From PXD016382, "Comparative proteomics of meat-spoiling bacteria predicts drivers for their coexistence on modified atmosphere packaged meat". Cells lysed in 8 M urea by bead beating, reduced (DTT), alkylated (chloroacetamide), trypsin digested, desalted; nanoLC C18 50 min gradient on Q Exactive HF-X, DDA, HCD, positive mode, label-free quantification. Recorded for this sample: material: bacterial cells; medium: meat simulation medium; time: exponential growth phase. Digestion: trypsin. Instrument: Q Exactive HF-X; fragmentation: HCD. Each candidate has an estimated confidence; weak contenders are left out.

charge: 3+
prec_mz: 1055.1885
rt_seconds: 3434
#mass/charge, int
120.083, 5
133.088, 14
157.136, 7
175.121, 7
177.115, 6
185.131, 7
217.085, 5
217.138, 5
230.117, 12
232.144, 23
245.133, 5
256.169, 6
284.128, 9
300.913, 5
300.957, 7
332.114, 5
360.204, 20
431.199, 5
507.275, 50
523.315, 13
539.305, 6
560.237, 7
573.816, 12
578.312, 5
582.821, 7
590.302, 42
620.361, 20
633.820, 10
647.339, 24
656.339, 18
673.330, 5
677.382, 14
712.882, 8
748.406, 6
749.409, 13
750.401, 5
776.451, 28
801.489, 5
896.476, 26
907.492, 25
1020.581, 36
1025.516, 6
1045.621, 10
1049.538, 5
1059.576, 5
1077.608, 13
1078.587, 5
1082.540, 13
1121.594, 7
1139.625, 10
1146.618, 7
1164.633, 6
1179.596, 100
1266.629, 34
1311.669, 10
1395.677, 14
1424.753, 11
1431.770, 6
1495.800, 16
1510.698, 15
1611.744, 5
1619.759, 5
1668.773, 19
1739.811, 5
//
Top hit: ALAAGGHVVMLGSM(+15.99)LAGTDESPGEFEIFQGR, near certain, 99%
Chemical formula: C137H215N37O45S2; Matched intensity: 86%; Protein: Inosine-5'-monophosphate dehydrogenase (guaB, A0A2R8A4L3); Location: 355-385; Organism: Carnobacterium divergens; Precursor neutral mass: 3162.544 Da; Order not shown by the fragments: A1-L2, A4-H7
Assigned peaks: 120.083 -> imm. F, 157.136 -> a2, 175.121 -> y1, 185.131 -> b2, 217.085 -> int(TD), 230.117 -> int(AGT), 232.144 -> y2, 245.133 -> int(ML), 256.169 -> b3, 284.128 -> int(PGE), 332.114 -> int(DES), 360.204 -> y3, 431.199 -> int(PGEF), 507.275 -> y4, 539.305 -> b12 2+, 573.816 -> b13-H2O 2+, 578.312 -> b7, 582.821 -> b13 2+, 590.302 -> y10 2+, 620.361 -> y5, 633.820 -> y11 2+, 647.339 -> b14-H2O 2+, 656.339 -> b14 2+, 673.330 -> int(PGEFEI), 677.382 -> b8, 712.882 -> b15 2+, 748.406 -> b16 2+, 749.409 -> y6, 776.451 -> b9, 896.476 -> y7, 907.492 -> b10, 1020.581 -> b11, 1025.516 -> y8, 1077.608 -> b12, 1082.540 -> y9, 1146.618 -> b13-H2O, 1164.633 -> b13, 1179.596 -> y10, 1266.629 -> y11, 1311.669 -> b14, 1395.677 -> y12, 1424.753 -> b15, 1495.800 -> b16, 1510.698 -> y13, 1611.744 -> y14, 1668.773 -> y15, 1739.811 -> y16